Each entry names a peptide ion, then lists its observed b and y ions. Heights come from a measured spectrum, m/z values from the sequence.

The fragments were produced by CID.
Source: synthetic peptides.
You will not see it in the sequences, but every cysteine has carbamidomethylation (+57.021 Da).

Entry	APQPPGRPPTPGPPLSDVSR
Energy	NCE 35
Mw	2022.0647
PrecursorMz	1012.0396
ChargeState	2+
# mz,norm. int.,ion
863.9654,1.000,y17++
1319.6954,0.520,y13
1662.8599,0.410,b17
927.9947,0.310,y18++
361.2194,0.240,y3
704.3839,0.170,b7
1024.5422,0.160,y10
870.4680,0.110,y8
976.5211,0.090,y19++
766.9126,0.070,y15++
815.4390,0.070,y16++
999.5370,0.060,b10
1153.6113,0.060,b12
1848.9603,0.060,b19
660.3513,0.040,y13++
881.4678,0.040,b18++
1125.5898,0.040,y11
676.3624,0.030,y6
774.4201,0.030,b16++
898.4894,0.030,b9
924.9838,0.030,b19++
1460.8009,0.030,b15
394.2085,0.020,b4
476.2463,0.020,y4
563.2784,0.020,y5
611.8250,0.020,y12++
625.8356,0.020,b13++
738.4019,0.020,y14++
1096.5898,0.020,b11
1222.6426,0.020,y12
1532.8180,0.020,y15
1726.9235,0.020,y17
730.9041,0.010,b15++
1761.9282,0.010,b18
//

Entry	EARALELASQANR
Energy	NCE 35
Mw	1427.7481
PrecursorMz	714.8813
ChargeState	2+
# mz,norm. int.,ion
650.3600,1.000,y12++
759.4108,0.231,y7
670.3519,0.169,b6
888.4534,0.123,y8
1072.5746,0.123,y10
575.2896,0.108,y5
646.3267,0.108,y6
854.4730,0.077,b8
1001.5374,0.077,y9
357.1881,0.062,b3
541.3093,0.062,b5
1254.6437,0.062,b12
783.4359,0.046,b7
1069.5636,0.046,b10
1140.6007,0.046,b11
471.2562,0.031,b9++
614.8415,0.031,y11++
941.5051,0.031,b9
428.2252,0.015,b4
488.2576,0.015,y4
//

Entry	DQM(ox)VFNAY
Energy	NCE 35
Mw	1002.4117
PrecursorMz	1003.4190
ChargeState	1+
# mz,norm. int.,ion
822.3451,1.000,b7
637.2650,0.160,b5
751.3079,0.150,b6
490.1966,0.140,b4
391.1282,0.070,b3
760.3334,0.050,y6
613.2980,0.020,y5
514.2296,0.010,y4
//

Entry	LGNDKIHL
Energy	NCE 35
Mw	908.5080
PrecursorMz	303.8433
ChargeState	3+
# mz,norm. int.,ion
398.7192,1.000,y7++
389.7140,0.160,b7++
370.2085,0.050,y6++
255.6736,0.030,y4++
132.1019,0.020,y1
171.1128,0.020,b2
382.2449,0.020,y3
269.1608,0.010,y2
//

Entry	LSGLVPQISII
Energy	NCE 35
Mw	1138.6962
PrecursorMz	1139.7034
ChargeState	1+
# mz,norm. int.,ion
1008.6088,1.000,b10
670.4134,0.820,y6
808.4927,0.310,b8
895.5247,0.260,b9
1026.6194,0.190,y10
939.5873,0.090,y9
695.4086,0.080,b7
769.4818,0.050,y7
470.2973,0.030,b5
882.5659,0.020,y8
445.3021,0.010,y4
//

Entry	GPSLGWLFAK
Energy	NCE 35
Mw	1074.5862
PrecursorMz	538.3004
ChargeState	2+
# mz,norm. int.,ion
721.4032,1.000,y6
355.1976,0.140,b4
664.3817,0.130,y5
834.4872,0.130,y7
417.7473,0.120,y7++
921.5193,0.100,y8
478.3024,0.090,y4
509.7896,0.090,y9++
365.2183,0.080,y3
242.1135,0.070,b3
929.4880,0.050,b9
412.2191,0.040,b5
711.3824,0.040,b7
218.1499,0.030,y2
598.2984,0.030,b6
858.4509,0.030,b8
461.2633,0.020,y8++
//

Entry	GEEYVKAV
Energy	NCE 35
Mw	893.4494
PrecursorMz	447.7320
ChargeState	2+
# mz,norm. int.,ion
708.3926,1.000,y6
579.3501,0.900,y5
578.2457,0.640,b5
187.0713,0.630,b2
317.2183,0.610,y3
777.3777,0.530,b7
416.2867,0.460,y4
706.3406,0.420,b6
189.1234,0.380,y2
316.1139,0.270,b3
354.7000,0.190,y6++
479.1772,0.190,b4
389.1925,0.100,b7++
419.2213,0.060,y7++
353.6740,0.030,b6++
//

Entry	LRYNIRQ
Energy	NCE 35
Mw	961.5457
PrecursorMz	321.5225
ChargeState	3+
# mz,norm. int.,ion
303.1775,1.000,y2
408.7456,0.510,b6++
416.2616,0.340,y3
547.2987,0.300,b4
347.1876,0.220,y5++
530.3045,0.210,y4
425.2381,0.200,y6++
147.0764,0.140,y1
270.1924,0.130,b2
274.1530,0.130,b4++
330.6950,0.100,b5++
135.5999,0.070,b2++
433.2558,0.070,b3
208.6344,0.060,y3++
265.6559,0.060,y4++
//